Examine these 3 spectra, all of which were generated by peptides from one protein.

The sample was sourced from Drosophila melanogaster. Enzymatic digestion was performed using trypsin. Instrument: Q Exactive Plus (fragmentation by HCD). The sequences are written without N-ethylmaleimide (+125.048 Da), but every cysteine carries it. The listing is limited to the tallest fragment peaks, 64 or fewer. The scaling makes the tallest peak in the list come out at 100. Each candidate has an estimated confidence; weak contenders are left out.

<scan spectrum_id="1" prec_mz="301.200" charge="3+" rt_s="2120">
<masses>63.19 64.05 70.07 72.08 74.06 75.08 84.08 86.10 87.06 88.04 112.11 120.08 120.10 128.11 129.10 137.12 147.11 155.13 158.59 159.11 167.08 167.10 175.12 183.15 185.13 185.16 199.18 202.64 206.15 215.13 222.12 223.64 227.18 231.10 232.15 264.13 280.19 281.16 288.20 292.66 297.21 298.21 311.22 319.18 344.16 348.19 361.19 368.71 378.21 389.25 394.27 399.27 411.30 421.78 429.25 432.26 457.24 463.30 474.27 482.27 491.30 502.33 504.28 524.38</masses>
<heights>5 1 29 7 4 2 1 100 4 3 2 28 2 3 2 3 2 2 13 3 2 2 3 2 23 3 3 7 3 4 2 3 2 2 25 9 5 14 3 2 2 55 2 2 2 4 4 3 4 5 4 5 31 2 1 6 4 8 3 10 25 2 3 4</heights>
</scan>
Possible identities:
1. NR(+10.01)PLLLR(+10.01)	confident, 99%
Matched peaks:
| m/z | ion |
|---|---|
| 70.07 | immonium P |
| 86.10 | immonium L/I |
| 87.06 | a1 |
| 185.13 | y1 |
| 199.18 | int(LL-CO) |
| 206.15 | y3^2 |
| 227.18 | int(LL) |
| 264.13 | b2-NH3 |
| 281.16 | b2 |
| 298.21 | y2 |
| 311.22 | y5^2 |
| 361.19 | b3-NH3 |
| 378.21 | b3 |
| 394.27 | y6^2 |
| 411.30 | y3 |
| 463.30 | a4 |
| 474.27 | b4-NH3 |
| 491.30 | b4 |
| 524.38 | y4 |

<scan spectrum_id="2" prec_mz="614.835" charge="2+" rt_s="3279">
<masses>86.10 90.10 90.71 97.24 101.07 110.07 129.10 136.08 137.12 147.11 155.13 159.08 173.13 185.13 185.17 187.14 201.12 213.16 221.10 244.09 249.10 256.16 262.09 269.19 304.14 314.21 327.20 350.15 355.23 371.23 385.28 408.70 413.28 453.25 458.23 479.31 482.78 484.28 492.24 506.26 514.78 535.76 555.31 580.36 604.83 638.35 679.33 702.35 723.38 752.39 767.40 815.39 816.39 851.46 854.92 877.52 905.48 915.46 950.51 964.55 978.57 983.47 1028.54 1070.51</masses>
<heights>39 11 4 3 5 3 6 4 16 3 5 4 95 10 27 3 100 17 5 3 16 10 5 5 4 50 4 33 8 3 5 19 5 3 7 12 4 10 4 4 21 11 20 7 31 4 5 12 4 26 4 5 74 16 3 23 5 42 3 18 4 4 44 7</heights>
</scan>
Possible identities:
1. TVLVNM(+15.99)AEVAR(+10.01)	confident, 99%
Matched peaks:
| m/z | ion |
|---|---|
| 86.10 | immonium L/I |
| 173.13 | a2 |
| 185.13 | y1 |
| 185.17 | int(VL-CO) |
| 201.12 | b2 |
| 213.16 | int(VL) |
| 256.16 | y2 |
| 262.09 | int(NM(+15.99)) |
| 314.21 | b3 |
| 327.20 | int(LVN) |
| 355.23 | y3 |
| 385.28 | a4 |
| 408.70 | y7^2 |
| 413.28 | b4 |
| 458.23 | y8^2 |
| 482.78 | y9-CH4SO^2 |
| 484.28 | y4 |
| 506.26 | y9-NH3^2 |
| 514.78 | y9^2 |
| 555.31 | y5 |
| 638.35 | y6-CH4SO |
| 702.35 | y6 |
| 752.39 | y7-CH4SO |
| 816.39 | y7 |
| 851.46 | y8-CH4SO |
| 915.46 | y8 |
| 964.55 | y9-CH4SO |
| 1028.54 | y9 |

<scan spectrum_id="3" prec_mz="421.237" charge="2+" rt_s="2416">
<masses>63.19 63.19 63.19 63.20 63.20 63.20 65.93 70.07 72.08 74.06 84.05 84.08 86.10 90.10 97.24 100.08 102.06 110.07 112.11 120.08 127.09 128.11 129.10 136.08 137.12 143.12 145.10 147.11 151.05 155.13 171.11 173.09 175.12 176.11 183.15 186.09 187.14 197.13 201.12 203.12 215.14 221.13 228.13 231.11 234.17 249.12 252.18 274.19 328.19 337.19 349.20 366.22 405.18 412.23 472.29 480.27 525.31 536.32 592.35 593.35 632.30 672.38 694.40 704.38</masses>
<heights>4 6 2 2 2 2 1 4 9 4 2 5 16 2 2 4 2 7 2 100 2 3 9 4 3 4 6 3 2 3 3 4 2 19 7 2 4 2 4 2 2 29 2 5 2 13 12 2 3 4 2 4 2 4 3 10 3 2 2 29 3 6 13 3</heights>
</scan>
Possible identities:
1. FTLNNPK(+8.01)	confident, 99%
Matched peaks:
| m/z | ion |
|---|---|
| 70.07 | immonium P |
| 74.06 | immonium T |
| 86.10 | immonium L/I |
| 120.08 | immonium F |
| 137.12 | y1-H2O |
| 155.13 | y1 |
| 187.14 | int(TL-CO) |
| 197.13 | int(TL-H2O) |
| 215.14 | int(TL) |
| 221.13 | a2 |
| 228.13 | int(LN) |
| 231.11 | b2-H2O |
| 234.17 | y2-H2O |
| 249.12 | b2 |
| 252.18 | y2 |
| 349.20 | y3-NH3 |
| 366.22 | y3 |
| 412.23 | precursor-H2O^2 |
| 480.27 | y4 |
| 593.35 | y5 |
| 694.40 | y6 |

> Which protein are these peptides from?
Eukaryotic translation initiation factor 5 (eIF5, Q9VXK6).

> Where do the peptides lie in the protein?
TVLVNMAEVAR (35-45), NRPLLLR (319-325), FTLNNPK (326-332).

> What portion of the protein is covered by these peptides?
Coverage: 25 of 464 residues, 5%.